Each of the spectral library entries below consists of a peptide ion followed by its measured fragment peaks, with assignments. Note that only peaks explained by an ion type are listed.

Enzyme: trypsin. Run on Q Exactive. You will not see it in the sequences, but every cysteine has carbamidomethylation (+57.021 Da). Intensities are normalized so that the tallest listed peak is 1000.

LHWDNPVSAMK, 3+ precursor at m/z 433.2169
mz: 104.053; i: 440; assignment: imm(M)
mz: 110.072; i: 217; assignment: imm(H)
mz: 129.103; i: 566; assignment: y_1-H2O
mz: 130.086; i: 319; assignment: y_1-NH3
mz: 147.113; i: 591; assignment: y_1
mz: 159.077; i: 113; assignment: internal SA
mz: 169.134; i: 128; assignment: internal PV-CO
mz: 197.129; i: 84; assignment: internal PV
mz: 223.156; i: 95; assignment: a_2
mz: 251.150; i: 596; assignment: b_2
mz: 278.153; i: 366; assignment: y_2
mz: 316.677; i: 43; assignment: y_6^2
mz: 324.146; i: 45; assignment: internal HW
mz: 349.190; i: 86; assignment: y_3
mz: 416.157; i: 66; assignment: internal WDN
mz: 436.223; i: 885; assignment: y_4
mz: 535.293; i: 182; assignment: y_5
mz: 552.256; i: 179; assignment: b_4
mz: 553.217; i: 85; assignment: internal HWDN
mz: 632.346; i: 97; assignment: y_6
mz: 638.307; i: 121; assignment: a_5
mz: 649.273; i: 142; assignment: b_5-NH3
mz: 666.299; i: 1000; assignment: b_5
P(correct): 0.99

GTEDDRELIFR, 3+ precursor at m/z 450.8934
mz: 102.056; i: 96; assignment: imm(E)
mz: 112.087; i: 33; assignment: imm(R-NH3)
mz: 120.081; i: 165; assignment: imm(F)
mz: 141.066; i: 84; assignment: b_2-H2O
mz: 158.093; i: 53; assignment: y_1-NH3
mz: 159.077; i: 124; assignment: b_2
mz: 175.119; i: 231; assignment: y_1
mz: 261.159; i: 235; assignment: internal IF
mz: 305.161; i: 77; assignment: y_2-NH3
mz: 322.188; i: 170; assignment: y_2
mz: 435.272; i: 155; assignment: y_3
mz: 548.356; i: 120; assignment: y_4
mz: 659.386; i: 44; assignment: y_5-H2O
mz: 677.398; i: 134; assignment: y_5
mz: 816.476; i: 60; assignment: y_6-NH3
mz: 833.500; i: 432; assignment: y_6
mz: 948.526; i: 1000; assignment: y_7
mz: 1063.554; i: 589; assignment: y_8
mz: 1174.586; i: 438; assignment: y_9-H2O
mz: 1192.597; i: 946; assignment: y_9
P(correct): 0.99

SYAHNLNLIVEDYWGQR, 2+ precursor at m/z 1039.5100
mz: 175.119; i: 93; assignment: y_1
mz: 181.109; i: 57; assignment: internal AH-CO
mz: 209.103; i: 101; assignment: internal AH
mz: 223.108; i: 96; assignment: a_2
mz: 228.135; i: 38; assignment: internal NL
mz: 251.103; i: 82; assignment: b_2
mz: 323.146; i: 67; assignment: internal AHN
mz: 360.199; i: 80; assignment: y_3
mz: 431.204; i: 196; assignment: a_4
mz: 436.231; i: 33; assignment: internal AHNL
mz: 459.199; i: 221; assignment: b_4
mz: 479.237; i: 38; assignment: internal HNLN
mz: 529.253; i: 40; assignment: y_4-NH3
mz: 545.248; i: 61; assignment: a_5
mz: 546.279; i: 86; assignment: y_4
mz: 556.216; i: 55; assignment: b_5-NH3
mz: 573.242; i: 304; assignment: b_5
mz: 658.332; i: 48; assignment: a_6
mz: 669.302; i: 40; assignment: b_6-NH3
mz: 685.340; i: 37; assignment: b_12^2
mz: 686.326; i: 196; assignment: b_6
mz: 709.341; i: 766; assignment: y_5
mz: 783.342; i: 75; assignment: b_7-NH3
mz: 800.368; i: 186; assignment: b_7
mz: 824.368; i: 234; assignment: y_6
mz: 885.455; i: 58; assignment: a_8
mz: 896.426; i: 79; assignment: b_8-NH3
mz: 913.453; i: 220; assignment: b_8
mz: 935.396; i: 33; assignment: y_7-H2O
mz: 953.411; i: 335; assignment: y_7
mz: 1009.512; i: 36; assignment: b_9-NH3
mz: 1026.539; i: 99; assignment: b_9
mz: 1052.480; i: 743; assignment: y_8
mz: 1165.564; i: 770; assignment: y_9
mz: 1278.649; i: 486; assignment: y_10
mz: 1375.661; i: 147; assignment: y_11-NH3
mz: 1392.691; i: 956; assignment: y_11
mz: 1488.740; i: 34; assignment: y_12-NH3
mz: 1505.775; i: 781; assignment: y_12
mz: 1602.795; i: 107; assignment: y_13-NH3
mz: 1619.819; i: 1000; assignment: y_13
mz: 1739.853; i: 112; assignment: y_14-NH3
mz: 1756.864; i: 215; assignment: y_14
mz: 2078.014; i: 187; assignment: precursor
P(correct): 0.99

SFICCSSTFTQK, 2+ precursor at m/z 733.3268
mz: 120.081; i: 226; assignment: imm(F)
mz: 129.102; i: 153; assignment: y_1-H2O
mz: 130.086; i: 61; assignment: y_1-NH3
mz: 133.043; i: 125; assignment: imm(C(cam))
mz: 147.113; i: 166; assignment: y_1
mz: 207.113; i: 1000; assignment: a_2
mz: 230.113; i: 109; assignment: internal TQ
mz: 235.108; i: 682; assignment: b_2
mz: 258.145; i: 235; assignment: y_2-NH3
mz: 274.122; i: 75; assignment: internal IC
mz: 275.172; i: 70; assignment: y_2
mz: 321.068; i: 96; assignment: internal CC
mz: 330.181; i: 30; assignment: b_3-H2O
mz: 348.192; i: 74; assignment: b_3
mz: 376.219; i: 289; assignment: y_3
mz: 408.100; i: 26; assignment: internal CCS
mz: 505.276; i: 34; assignment: y_4-H2O
mz: 523.288; i: 172; assignment: y_4
mz: 624.335; i: 141; assignment: y_5
mz: 711.367; i: 218; assignment: y_6
mz: 780.388; i: 29; assignment: y_7-H2O
mz: 798.399; i: 570; assignment: y_7
mz: 958.430; i: 742; assignment: y_8
mz: 1100.444; i: 39; assignment: y_9-H2O
mz: 1101.430; i: 77; assignment: y_9-NH3
mz: 1118.463; i: 825; assignment: y_9
mz: 1231.534; i: 190; assignment: y_10
P(correct): 0.99

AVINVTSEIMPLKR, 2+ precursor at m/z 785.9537
mz: 143.118; i: 90; assignment: a_2
mz: 171.113; i: 131; assignment: b_2
mz: 175.119; i: 68; assignment: y_1
mz: 214.119; i: 32; assignment: internal NV
mz: 228.134; i: 145; assignment: internal IN
mz: 284.197; i: 54; assignment: b_3
mz: 327.203; i: 60; assignment: internal VIN
mz: 339.240; i: 18; assignment: internal PLK
mz: 398.240; i: 108; assignment: b_4
mz: 496.325; i: 52; assignment: y_4-NH3
mz: 497.308; i: 47; assignment: b_5
mz: 513.351; i: 157; assignment: y_4
mz: 644.398; i: 112; assignment: y_5
mz: 757.474; i: 166; assignment: y_6
mz: 886.516; i: 149; assignment: y_7
mz: 973.550; i: 497; assignment: y_8
mz: 1057.578; i: 24; assignment: y_9-NH3
mz: 1074.599; i: 1000; assignment: y_9
mz: 1156.640; i: 16; assignment: y_10-NH3
mz: 1173.667; i: 287; assignment: y_10
mz: 1270.685; i: 57; assignment: y_11-NH3
mz: 1287.709; i: 403; assignment: y_11
mz: 1400.793; i: 42; assignment: y_12
P(correct): 0.99